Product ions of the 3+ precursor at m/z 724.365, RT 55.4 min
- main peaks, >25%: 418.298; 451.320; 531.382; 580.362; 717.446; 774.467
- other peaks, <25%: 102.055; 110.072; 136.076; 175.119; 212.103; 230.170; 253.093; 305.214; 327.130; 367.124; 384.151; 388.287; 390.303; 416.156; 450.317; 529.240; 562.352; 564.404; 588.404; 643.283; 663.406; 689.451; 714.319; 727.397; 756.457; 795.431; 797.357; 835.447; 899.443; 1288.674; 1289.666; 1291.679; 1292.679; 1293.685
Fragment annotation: y1 = 451.32, y2 = 580.36, y3 = 727.40, y5 = 899.44, b1 = 418.30, b2 = 531.38, b3 = 588.40, b4 = 717.45, b5 = 774.47, y2-H2O = 562.35, y5-CH4SO = 835.45, b5-H2O = 756.46, a1 = 390.30, a4 = 689.45, int(PN) = 212.10, int(PND) = 327.13, int(GPND) = 384.15, immonium E = 102.06, tag ion = 305.21
Plausible peptides:
* [TMTpro]-LLGEGPNDGDGDM[Oxidation]EK[TMTpro] 99%
Mods: a TMTpro tag on the N-terminus, oxidation on M13 and a TMTpro tag on K15; Formula: C78[13C]14H149N19[15N]4O34S; Monoisotopic mass: 2170.0709 Da; Share of listed intensity explained: 67%; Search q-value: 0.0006; Precursor neutral mass: 2170.073 Da; Stretches of unproven order: P6-D10, G11-D12

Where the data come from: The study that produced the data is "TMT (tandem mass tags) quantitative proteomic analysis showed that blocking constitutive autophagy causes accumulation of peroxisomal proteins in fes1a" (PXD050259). Organism(s): Arabidopsis thaliana. Sample conditions: material: seedlings; medium: MS solid medium. The digestion used trypsin. Setup: Q Exactive HF, HCD.